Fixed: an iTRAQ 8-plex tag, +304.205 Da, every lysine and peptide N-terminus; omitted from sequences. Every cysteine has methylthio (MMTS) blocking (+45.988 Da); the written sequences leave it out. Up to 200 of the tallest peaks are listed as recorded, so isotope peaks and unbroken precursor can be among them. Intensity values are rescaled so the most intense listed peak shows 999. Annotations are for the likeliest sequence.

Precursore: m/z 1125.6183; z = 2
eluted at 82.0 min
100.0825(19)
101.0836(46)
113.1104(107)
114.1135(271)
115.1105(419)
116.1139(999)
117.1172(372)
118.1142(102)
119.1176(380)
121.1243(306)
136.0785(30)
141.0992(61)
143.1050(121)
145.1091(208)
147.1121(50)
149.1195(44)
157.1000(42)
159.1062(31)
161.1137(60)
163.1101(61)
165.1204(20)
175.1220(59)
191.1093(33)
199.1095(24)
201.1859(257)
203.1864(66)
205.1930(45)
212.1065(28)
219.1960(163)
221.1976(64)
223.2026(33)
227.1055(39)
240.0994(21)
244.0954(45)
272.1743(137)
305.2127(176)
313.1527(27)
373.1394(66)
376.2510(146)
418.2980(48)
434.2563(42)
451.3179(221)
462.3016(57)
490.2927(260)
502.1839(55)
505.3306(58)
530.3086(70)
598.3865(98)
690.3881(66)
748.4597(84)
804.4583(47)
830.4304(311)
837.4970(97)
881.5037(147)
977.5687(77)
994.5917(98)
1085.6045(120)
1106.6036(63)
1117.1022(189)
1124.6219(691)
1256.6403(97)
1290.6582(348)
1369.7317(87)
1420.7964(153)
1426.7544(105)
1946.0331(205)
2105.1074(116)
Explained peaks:
y1 +K	451.3179
y2 +F	598.3865
y5 +GPE	881.5037
y6 +L	994.5917
y10	1420.7964
b1 +A	376.2510
b2 +N	490.2927
b5 +PEN	830.4304
b9	1256.6403
b10 +L	1369.7317
b11 +G	1426.7544
y6-NH3	977.5687
y7-NH3	1106.6036
a2	462.3016
prec-NH3++	1117.1022
whole tag	305.2127
reporter ion	113.1104
reporter ion	114.1135
reporter ion	115.1105
reporter ion	116.1139
reporter ion	117.1172
reporter ion	118.1142
reporter ion	119.1176
Candidates, best first:
1) ANPENPSIELGPEFK: 0.99
Molecular formula: C87[13C]14H160N24[15N]2O31
Explained intensity: 54%
Bonds covered: 8 of 14
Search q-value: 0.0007
Neutral mass: 2249.222 Da

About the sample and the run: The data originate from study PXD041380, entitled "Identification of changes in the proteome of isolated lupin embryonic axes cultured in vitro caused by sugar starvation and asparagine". Organisms in this study: Lupinus albus and Lupinus mutabilis. Sample conditions: material: embryonic axes; time: 96 h in vitro culture; medium: Heller medium. Proteolysis was carried out with trypsin. Acquisition instrument: Q Exactive.